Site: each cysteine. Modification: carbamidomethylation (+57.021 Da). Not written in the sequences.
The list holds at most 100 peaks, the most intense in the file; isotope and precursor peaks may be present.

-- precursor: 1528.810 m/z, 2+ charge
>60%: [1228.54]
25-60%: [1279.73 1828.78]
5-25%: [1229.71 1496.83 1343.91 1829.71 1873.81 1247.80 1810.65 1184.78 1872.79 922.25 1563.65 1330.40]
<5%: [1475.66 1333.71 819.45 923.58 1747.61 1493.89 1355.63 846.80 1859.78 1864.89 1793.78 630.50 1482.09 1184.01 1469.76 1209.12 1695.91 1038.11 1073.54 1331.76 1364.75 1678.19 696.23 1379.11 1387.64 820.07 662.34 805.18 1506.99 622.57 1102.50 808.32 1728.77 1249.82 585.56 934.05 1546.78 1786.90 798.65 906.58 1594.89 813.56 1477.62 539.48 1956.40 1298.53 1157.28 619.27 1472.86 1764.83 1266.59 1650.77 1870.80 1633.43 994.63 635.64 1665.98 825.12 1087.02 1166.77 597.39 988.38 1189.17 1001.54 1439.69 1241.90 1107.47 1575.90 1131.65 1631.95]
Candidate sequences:
#1 GLLSQPGPSSLM[Oxidation]PVLGYDPPQLYLTQLR (90%)
Modifications: oxidation on M12
Theoretical neutral mass: 3055.6052 Da
Explained intensity: 64%
Bonds covered: 5 of 27
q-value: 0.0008
Source protein: Nucleolar protein 6 (NOL6, Q9H6R4)
Protein positions: 1036-1063
Organism: Homo sapiens
Assigned peaks: 630.50 is y5, 819.45 is b9-H2O, 1184.78 is b12, 1228.54 is y10, 1229.71 is y10 iso1, 1279.73 is y23^2+, 1343.91 is y24^2+ or y11, 1475.66 is b15-H2O, 1493.89 is b15, 1563.65 is y13, 1695.91 is b17-H2O, 1810.65 is b18-H2O, 1828.78 is b18, 1829.71 is b18 iso1, 1872.79 is y16, 1873.81 is y16 iso1

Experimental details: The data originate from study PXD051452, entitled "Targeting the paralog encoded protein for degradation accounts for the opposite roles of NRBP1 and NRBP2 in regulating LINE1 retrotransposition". The sample was taken from Homo sapiens. Recorded for this sample: strain: MCF-7; material: cells; extract: immunoprecipitate, in-gel trypsin digest. Digestion enzyme: trypsin. Fragment tolerance: 0.5 m/z.